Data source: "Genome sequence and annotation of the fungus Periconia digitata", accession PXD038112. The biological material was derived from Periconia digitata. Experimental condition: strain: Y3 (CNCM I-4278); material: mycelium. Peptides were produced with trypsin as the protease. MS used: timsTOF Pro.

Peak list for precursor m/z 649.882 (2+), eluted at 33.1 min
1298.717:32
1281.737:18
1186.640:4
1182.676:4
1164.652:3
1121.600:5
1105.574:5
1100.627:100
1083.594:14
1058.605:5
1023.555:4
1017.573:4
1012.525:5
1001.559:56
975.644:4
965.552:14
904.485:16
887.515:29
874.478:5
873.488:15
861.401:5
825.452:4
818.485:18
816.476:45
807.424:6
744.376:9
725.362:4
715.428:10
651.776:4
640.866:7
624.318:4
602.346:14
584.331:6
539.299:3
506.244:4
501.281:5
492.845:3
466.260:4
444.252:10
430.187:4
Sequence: VVVNATIDNLLK
Probability: 99%
PTMs: none
Molecular formula: C58H103N15O18
Matched intensity: 56%
Bonds covered: 6 of 11
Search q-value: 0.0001
Organism: Periconia digitata
Residues whose order the peaks leave open: D8-K12
Identified fragments:
  466.260 b5-NH3
  501.281 y9 2+
  584.331 b6
  602.346 y5
  715.428 y6
  816.476 y7
  887.515 y8
  1001.559 y9
  1083.594 y10-NH3
  1100.627 y10
  1182.676 y11-NH3